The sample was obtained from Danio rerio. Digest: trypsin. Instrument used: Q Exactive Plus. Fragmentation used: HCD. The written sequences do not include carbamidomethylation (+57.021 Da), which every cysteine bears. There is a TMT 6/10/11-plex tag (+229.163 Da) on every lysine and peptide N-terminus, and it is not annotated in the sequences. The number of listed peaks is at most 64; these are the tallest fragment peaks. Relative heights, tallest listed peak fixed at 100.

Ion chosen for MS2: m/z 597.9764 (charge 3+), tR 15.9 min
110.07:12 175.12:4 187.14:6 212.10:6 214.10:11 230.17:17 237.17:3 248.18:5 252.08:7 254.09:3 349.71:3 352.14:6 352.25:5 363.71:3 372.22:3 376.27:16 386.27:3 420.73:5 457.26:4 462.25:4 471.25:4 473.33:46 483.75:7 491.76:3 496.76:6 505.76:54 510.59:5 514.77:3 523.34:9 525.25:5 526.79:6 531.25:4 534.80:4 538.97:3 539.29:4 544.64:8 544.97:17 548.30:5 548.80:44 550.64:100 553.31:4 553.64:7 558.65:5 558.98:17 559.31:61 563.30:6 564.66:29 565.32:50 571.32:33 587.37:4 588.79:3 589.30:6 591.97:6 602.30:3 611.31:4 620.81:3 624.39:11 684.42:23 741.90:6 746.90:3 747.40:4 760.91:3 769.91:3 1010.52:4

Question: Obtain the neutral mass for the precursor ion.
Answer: By the relation M = (m/z − 1.00728) × 3, M is 1790.907 Da.

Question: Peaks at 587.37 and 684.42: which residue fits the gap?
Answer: Spacing 97.05 -> proline (P), residue mass 97.05.

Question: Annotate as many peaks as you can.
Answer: y1 +K = 376.27, y2 +P = 473.33, y2++ = 237.17, y3 +N = 587.37, y4 +P = 684.42, b1 +R = 386.27, b4++ +PNE = 363.71, b5++ +N = 420.73, b6++ +T = 471.25, y7-NH3++ = 525.25, b6-H2O++ = 462.25, b7-H3PO4 = 1010.52, b7-H3PO4++ = 505.76, b9-H3PO4++ = 611.31, precursor-H3PO4+++ = 565.32, precursor-H2O+++ = 591.97, cleaved tag = 230.17

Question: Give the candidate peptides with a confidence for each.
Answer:
1) RPNENTS[Phospho]PNPK | fairly high, 90%
2) RPNENT[Phospho]SPNPK | very low, 10%
Too few site-determining ions to place the modification firmly.